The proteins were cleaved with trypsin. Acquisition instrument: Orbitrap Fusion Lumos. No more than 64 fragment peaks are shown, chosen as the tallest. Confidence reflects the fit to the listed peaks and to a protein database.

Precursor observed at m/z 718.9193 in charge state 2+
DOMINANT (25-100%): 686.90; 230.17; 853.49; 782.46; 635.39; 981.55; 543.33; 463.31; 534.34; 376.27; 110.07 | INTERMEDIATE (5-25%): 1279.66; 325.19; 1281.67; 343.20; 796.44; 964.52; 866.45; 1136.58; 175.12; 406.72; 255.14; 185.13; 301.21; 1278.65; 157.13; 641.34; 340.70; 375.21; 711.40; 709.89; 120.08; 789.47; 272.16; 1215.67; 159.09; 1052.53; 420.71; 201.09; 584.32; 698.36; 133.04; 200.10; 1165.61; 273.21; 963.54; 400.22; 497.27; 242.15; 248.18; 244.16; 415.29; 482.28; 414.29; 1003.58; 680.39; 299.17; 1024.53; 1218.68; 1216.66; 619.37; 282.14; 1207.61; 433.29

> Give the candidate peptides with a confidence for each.
AITGIQAFTASK[+229.1629]
Assignment confidence: 0.98

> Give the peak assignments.
120.08 F immonium; 157.13 a2; 185.13 b2; 230.17 intact tag; 272.16 internal ITG; 299.17 internal GIQ; 325.19 b4-H2O; 343.20 b4; 376.27 y1; 400.22 internal TGIQ; 463.31 y2; 482.28 y7-H2O++; 534.34 y3; 635.39 y4; 782.46 y5; 853.49 y6; 963.54 y7-H2O; 964.52 y7-NH3; 981.55 y7

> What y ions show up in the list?
y1, y2, y3, y4, y5, y6 and y7.

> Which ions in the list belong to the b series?
b2 and b4.

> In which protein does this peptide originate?
Glutaryl-CoA dehydrogenase, mitochondrial (GCDH, A0ABI8ART4), residues 427 to 438.